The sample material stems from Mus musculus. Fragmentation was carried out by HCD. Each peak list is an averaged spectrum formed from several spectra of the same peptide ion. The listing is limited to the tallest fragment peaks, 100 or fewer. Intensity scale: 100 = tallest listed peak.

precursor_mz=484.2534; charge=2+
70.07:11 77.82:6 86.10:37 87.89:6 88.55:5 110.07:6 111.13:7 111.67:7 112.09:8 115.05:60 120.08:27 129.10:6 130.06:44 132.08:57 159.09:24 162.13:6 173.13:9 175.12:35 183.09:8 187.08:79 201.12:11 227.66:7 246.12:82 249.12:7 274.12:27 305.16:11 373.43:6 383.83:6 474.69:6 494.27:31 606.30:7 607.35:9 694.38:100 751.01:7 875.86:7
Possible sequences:
  WSSFSVVR [0.90]
Bonds covered: 3 of 7
Source protein: Dolichyl pyrophosphate Glc1Man9GlcNAc2 alpha-1,3-glucosyltransferase (Alg8, Q6P8H8)
Peak identities: {"175.12": "y1 +R", "607.35": "y5", "694.38": "y6 +S", "274.12": "b2 +WS", "246.12": "a2", "112.09": "imm R-NH3", "120.08": "imm F", "159.09": "imm W"}